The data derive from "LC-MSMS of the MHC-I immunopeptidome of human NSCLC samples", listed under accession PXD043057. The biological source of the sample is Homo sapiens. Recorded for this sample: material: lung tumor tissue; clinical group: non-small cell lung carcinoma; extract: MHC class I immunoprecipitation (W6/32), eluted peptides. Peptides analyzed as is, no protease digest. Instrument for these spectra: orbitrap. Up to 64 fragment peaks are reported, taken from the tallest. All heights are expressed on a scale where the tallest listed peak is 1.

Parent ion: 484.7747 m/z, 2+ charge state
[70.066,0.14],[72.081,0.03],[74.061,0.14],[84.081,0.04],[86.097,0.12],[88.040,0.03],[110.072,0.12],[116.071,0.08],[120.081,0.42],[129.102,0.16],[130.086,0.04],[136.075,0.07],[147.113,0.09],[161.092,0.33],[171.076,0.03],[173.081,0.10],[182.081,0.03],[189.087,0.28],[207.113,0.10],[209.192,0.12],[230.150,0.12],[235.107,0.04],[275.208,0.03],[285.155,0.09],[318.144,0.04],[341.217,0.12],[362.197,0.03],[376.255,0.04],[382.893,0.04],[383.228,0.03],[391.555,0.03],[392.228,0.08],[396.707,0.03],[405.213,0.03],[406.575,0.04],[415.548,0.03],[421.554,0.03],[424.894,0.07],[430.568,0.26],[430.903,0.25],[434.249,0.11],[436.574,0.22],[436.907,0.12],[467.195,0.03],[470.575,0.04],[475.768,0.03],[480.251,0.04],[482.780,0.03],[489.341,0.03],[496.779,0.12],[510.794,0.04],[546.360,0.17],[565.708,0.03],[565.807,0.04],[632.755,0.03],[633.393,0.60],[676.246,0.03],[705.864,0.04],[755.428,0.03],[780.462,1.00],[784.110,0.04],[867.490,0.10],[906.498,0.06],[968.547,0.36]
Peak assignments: 147.113: y1 +K | 275.208: y2 +K | 376.255: y3 +T | 489.341: y4 +I | 546.360: y5 +G | 633.393: y6 +S | 780.462: y7 +F | 867.490: y8 +S | 434.249: y8²⁺ | 189.087: b2 +TS | 129.102: y1-H2O | 130.086: y1-NH3 | 171.076: b2-H2O | 318.144: b3-H2O | 74.061: a1 | 161.092: a2 | 475.768: parent-H2O²⁺ | 968.547: parent | 207.113: int SF-CO | 230.150: int TK | 235.107: int SF | 405.213: int FSGI | 84.081: imm(K-NH3) | 86.097: imm(L/I) | 120.081: imm(F)
Best candidate: TSFSGITKK
Probability: 99%
Also possible: -
Modified residues: none
Elemental formula: C43H73N11O14
Calculated mass: 967.5338 Da
Intensity explained: 61%
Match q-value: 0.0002
Protein: RNA exonuclease 5 (REXO5, Q96IC2)
Position in protein: 273-281
Order taken from the database: none